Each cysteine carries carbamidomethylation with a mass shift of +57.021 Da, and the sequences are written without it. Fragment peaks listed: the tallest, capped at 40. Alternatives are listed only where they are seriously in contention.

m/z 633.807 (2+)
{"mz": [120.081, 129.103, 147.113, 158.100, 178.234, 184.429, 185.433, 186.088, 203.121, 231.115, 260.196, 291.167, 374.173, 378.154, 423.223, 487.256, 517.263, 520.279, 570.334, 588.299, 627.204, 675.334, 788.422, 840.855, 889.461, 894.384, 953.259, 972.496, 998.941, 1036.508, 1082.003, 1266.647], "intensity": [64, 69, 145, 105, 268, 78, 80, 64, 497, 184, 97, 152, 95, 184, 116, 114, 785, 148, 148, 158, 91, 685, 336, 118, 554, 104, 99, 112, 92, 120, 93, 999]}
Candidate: MVM[Oxidation]TLSAPESGK
Posterior probability: 99%
Modified residues: oxidation on M3 | Molecular formula: C52H91N13O19S2 | Matched intensity: 57% | Bonds covered: 8 of 11 | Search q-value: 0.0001 | Taxon: Trichoplusia ni
Peak identities: {"147.113": "y1", "291.167": "y3", "517.263": "y5", "588.299": "y6", "675.334": "y7", "788.422": "y8", "889.461": "y9", "1036.508": "y10", "231.115": "b2", "378.154": "b3", "129.103": "y1-18", "972.496": "y10-64", "203.121": "a2"}

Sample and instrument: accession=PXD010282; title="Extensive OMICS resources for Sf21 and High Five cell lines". The study covers Spodoptera frugiperda and Trichoplusia ni. Conditions of this sample: strain: High Five; material: cells; extract: tryptic peptides, high pH reversed-phase prefractionated; method: MaxQuant Andromeda peak list, HCD FTMS. Enzyme: trypsin. Where isotope peaks gave a fragment's charge, it was converted to its singly charged m/z.